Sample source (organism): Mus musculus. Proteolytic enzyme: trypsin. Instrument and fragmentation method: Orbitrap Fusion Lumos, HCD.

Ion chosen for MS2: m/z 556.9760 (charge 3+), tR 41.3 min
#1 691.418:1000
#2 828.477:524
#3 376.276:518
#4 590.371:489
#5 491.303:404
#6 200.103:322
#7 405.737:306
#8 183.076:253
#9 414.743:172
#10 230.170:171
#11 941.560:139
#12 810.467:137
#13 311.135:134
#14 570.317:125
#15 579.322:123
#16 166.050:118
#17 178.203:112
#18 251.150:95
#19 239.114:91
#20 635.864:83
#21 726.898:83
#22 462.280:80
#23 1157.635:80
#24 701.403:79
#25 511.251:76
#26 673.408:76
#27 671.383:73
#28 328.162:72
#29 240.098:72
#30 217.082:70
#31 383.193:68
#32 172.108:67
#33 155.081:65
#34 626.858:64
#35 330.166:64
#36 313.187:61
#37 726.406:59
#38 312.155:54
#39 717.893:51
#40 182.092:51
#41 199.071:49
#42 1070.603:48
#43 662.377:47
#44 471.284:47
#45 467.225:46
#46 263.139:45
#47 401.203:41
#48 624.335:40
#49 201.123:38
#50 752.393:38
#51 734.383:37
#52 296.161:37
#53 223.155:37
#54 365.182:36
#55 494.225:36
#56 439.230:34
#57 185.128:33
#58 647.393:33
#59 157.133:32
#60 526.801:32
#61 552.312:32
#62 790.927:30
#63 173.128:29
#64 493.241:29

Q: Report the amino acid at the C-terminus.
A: Residue: lysine (K).

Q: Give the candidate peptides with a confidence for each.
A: AQQALSELHTVDK(tmt) - 99%

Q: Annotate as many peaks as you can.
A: 157.133 (internal-AL-CO) | 172.108 (a2) | 173.128 (internal-LS-CO) | 182.092 (b2-H2O) | 183.076 (b2-NH3) | 185.128 (internal-AL) | 199.071 (internal-SE-H2O) | 200.103 (b2) | 201.123 (internal-LS) | 217.082 (internal-SE) | 223.155 (internal-LH-CO) | 230.170 (tag ion) | 239.114 (internal-HT) | 251.150 (internal-LH) | 311.135 (b3-NH3) | 312.155 (internal-LSE-H2O) | 313.187 (internal-QAL) | 328.162 (b3) | 330.166 (internal-LSE) | 376.276 (y1) | 401.203 (internal-ALSE) | 405.737 (y5-H2O++) | 414.743 (y5++) | 462.280 (y6-H2O++) | 467.225 (internal-SELH) | 471.284 (y6++) | 491.303 (y2) | 526.801 (y7-H2O++) | 570.317 (y8-H2O++) | 579.322 (y8++) | 590.371 (y3) | 626.858 (y9-H2O++) | 635.864 (y9++) | 662.377 (y10-H2O++) | 671.383 (y10++) | 673.408 (y4-H2O) | 691.418 (y4) | 726.406 (y11-H2O++) | 726.898 (y11-NH3++) | 790.927 (y12-NH3++) | 810.467 (y5-H2O) | 828.477 (y5) | 941.560 (y6) | 1070.603 (y7) | 1157.635 (y8)

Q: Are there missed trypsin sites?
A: None were missed.

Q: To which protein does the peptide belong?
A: E3 ubiquitin-protein ligase UBR4 (Ubr4, A2AN08), residues 1836 to 1848.